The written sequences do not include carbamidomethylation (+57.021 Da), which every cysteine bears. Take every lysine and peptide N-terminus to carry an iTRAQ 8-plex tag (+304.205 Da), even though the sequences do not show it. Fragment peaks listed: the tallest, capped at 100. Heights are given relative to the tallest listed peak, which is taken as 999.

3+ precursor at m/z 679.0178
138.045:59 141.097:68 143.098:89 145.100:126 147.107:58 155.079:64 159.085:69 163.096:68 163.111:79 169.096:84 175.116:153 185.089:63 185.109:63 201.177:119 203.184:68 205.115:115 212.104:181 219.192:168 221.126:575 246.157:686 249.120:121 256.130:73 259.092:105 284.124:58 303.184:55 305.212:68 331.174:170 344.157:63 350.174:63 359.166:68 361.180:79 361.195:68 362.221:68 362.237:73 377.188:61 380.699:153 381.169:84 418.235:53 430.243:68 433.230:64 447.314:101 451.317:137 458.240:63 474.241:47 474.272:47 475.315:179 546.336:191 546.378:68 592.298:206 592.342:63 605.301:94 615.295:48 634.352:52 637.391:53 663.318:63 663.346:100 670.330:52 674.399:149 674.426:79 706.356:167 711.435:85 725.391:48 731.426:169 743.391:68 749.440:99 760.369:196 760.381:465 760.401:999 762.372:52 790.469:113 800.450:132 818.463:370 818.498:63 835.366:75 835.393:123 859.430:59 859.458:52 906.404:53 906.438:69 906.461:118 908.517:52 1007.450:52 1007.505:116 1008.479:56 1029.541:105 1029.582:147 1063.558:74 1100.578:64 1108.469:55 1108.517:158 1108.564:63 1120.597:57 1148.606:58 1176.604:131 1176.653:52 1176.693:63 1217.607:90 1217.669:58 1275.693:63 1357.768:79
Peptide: GLAQGSPGGFVPASSGVSR (almost certain)
Theoretical neutral mass: 2034.0801 Da
Backbone bonds with an ion: 14 of 18
Source protein: Protein transport protein SEC23 (Ahy_A04g021501, A0A445DKM5)
Precursor neutral mass: 2034.032 Da
Labelled peaks: 760.401 y(8), 818.463 b(6), 592.298 y(6), 475.315 b(2), 731.426 b(5), 175.116 y(1), 380.699 y(8)^2, 1029.582 b(9), 800.450 b(6)-H2O, 790.469 a(6), 447.314 a(2), 663.346 y(7), 1217.607 y(13), 674.426 b(4), 1063.558 y(11), 256.130 internal-PAS, 362.237 b(1), 305.212 cleaved tag, 430.243 y(9)^2, 344.157 internal-AQGS, 458.240 internal-PGGFV, 1275.693 b(11), 1120.597 y(12), 418.235 y(4), 859.458 y(9), 1176.653 b(10)

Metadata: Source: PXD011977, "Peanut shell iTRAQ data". In terms of species, the sample is from Arachis hypogaea. The sample: run type: fraction series; material: shell; extract: high-pH reversed-phase peptide fraction; itraq channels: mixed treatment conditions. The proteins had been digested by trypsin. Measurements were performed with TripleTOF 5600 as the instrument.